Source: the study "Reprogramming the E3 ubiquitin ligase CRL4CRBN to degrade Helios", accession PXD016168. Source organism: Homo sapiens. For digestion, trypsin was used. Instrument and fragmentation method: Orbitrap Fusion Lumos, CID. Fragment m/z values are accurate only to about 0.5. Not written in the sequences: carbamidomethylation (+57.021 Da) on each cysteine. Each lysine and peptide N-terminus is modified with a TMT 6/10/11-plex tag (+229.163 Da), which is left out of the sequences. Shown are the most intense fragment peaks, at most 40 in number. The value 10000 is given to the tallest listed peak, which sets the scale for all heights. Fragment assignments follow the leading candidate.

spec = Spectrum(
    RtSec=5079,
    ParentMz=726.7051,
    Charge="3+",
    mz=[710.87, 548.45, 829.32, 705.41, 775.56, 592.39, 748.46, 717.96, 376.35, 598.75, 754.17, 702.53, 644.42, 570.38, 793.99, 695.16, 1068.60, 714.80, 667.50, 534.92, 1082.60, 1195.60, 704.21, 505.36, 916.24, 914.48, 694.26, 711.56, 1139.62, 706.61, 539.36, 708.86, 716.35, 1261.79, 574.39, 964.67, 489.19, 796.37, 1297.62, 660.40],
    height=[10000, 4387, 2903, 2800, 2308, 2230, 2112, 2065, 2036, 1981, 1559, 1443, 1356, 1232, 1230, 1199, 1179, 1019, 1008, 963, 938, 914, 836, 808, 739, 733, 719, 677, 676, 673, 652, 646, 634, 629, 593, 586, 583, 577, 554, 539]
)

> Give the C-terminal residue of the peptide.
Lysine, K.

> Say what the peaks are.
[(376.35, "y1"), (505.36, "y2"), (592.39, "y3"), (705.41, "y4"), (702.53, "y11^2+"), (660.40, "b4"), (775.56, "b5"), (1068.60, "b8"), (534.92, "b8^2+"), (1139.62, "b9"), (570.38, "b9^2+"), (793.99, "b13^2+"), (574.39, "y3-H2O")]

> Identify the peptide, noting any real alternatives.
DDLSDPPVASSCISEK
Estimated confidence: high, 99%
Not ruled out: -